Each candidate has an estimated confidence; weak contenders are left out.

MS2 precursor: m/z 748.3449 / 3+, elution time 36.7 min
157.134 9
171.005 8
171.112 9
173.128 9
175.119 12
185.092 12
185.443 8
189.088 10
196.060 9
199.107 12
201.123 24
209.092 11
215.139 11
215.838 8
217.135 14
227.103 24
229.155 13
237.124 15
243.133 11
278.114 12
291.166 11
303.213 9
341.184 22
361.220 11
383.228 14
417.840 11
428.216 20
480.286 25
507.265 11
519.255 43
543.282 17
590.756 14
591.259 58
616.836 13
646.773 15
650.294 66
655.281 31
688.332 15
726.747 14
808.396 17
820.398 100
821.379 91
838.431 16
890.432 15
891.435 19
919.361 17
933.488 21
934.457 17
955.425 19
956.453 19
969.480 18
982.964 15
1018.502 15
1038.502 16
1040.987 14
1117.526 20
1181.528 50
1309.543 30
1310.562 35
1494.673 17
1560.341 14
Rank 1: SPSVATYDLQPEM(+15.99)SAMEVGSK
Certainty: 85%
Also possible: SPSVATYDLQPEMSAM(+15.99)EVGSK 5%
Too few site-determining ions to place the modification firmly.
Mods: oxidation on M13; Precursor mass error: -0.2 ppm; Cleavages seen: 8 of 20; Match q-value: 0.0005; From protein: 2,3-bisphosphoglycerate-independent phosphoglycerate mutase (gpmI, B0MGC9); Precursor neutral mass: 2242.013 Da
Matched peaks (best match): 185.092 (b2), 291.166 (y3), 543.282 (b6), 591.259 (y11(2+)), 646.773 (y12-17(2+)), 655.281 (y12(2+)), 688.332 (b7-18), 808.396 (y8), 821.379 (b8), 934.457 (b9), 955.425 (y9), 1117.526 (y11-64), 1181.528 (y11)
Probably co-isolated: YNLTRQEC(+57.02)DEIAVMSQER, 3+, precursor 748.01. Ions: 175.119 (y1), 278.114 (b2), 519.255 (y4), 650.294 (y5), 820.398 (y7), 933.488 (y8)

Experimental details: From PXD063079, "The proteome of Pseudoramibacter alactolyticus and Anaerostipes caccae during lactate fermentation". The study covers Anaerostipes caccae and Pseudoramibacter alactolyticus. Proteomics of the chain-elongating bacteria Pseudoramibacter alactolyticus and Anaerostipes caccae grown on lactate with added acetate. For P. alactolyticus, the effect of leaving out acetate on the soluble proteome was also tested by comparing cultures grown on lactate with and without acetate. Sample conditions: material: cells; time: mid-exponential phase. Proteins were cut into peptides with trypsin. Which instrument and fragmentation? Q Exactive and HCD.